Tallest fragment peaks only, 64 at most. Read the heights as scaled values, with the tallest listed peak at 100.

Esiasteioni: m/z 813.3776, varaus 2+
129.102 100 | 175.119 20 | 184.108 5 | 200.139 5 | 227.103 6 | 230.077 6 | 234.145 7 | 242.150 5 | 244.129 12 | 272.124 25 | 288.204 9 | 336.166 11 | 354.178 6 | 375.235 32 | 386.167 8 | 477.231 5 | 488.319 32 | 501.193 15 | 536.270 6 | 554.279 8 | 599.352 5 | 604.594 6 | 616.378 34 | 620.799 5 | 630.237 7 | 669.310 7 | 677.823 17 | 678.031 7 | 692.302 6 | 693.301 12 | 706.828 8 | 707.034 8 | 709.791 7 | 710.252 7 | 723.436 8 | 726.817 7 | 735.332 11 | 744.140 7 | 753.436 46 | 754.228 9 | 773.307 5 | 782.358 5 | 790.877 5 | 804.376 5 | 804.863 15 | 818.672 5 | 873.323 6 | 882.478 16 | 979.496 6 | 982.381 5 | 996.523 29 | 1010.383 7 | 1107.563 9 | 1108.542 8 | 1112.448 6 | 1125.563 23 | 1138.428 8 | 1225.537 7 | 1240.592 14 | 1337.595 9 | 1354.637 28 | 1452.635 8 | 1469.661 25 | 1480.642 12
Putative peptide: (cam)-VDNDENEHQLSLR, probability 0.90
Modified residues: carbamidomethylation on the N-terminus; Chemical formula: C65H104N22O27; Precursor mass error: -2.1 ppm; Matched intensity: 76%; Bonds covered: 12 of 12; Protein: Nucleophosmin (NPM1, P06748); Position in protein: 33-45; Species: Homo sapiens; Precursor neutral mass: 1624.741 Da; Order not shown by the fragments: none
Matched peaks: 129.102 -> a1+, 175.119 -> y1+, 230.077 -> int DN, 242.150 -> int QL, 244.129 -> a2+, 272.124 -> b2+, 288.204 -> y2+, 375.235 -> y3+, 386.167 -> b3+, 488.319 -> y4+, 501.193 -> b4+, 554.279 -> y9-H2O++, 599.352 -> y5-NH3+, 616.378 -> y5+, 620.799 -> y10++, 630.237 -> b5+, 669.310 -> y11-NH3++, 677.823 -> y11++, 726.817 -> y12-NH3++, 735.332 -> y12++, 753.436 -> y6+, 804.376 -> parent-H2O++, 804.863 -> parent-NH3++, 873.323 -> b7+, 882.478 -> y7+, 979.496 -> y8-NH3+, 982.381 -> a8+, 996.523 -> y8+, 1010.383 -> b8+, 1107.563 -> y9-H2O+, 1108.542 -> y9-NH3+, 1125.563 -> y9+, 1240.592 -> y10+, 1354.637 -> y11+, 1452.635 -> y12-NH3+, 1469.661 -> y12+

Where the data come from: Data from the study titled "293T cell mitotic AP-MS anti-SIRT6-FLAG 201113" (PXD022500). The sample originates from Homo sapiens. Sample conditions: strain: HEK293T; material: cells; treatment: paclitaxel (mitotic arrest); time: mitosis; medium: DMEM with 10% fetal bovine serum; extract: anti-FLAG immunoprecipitation, in-gel digest. The protease here was trypsin. For these measurements the instrument was Q Exactive HF and fragmentation was done by HCD.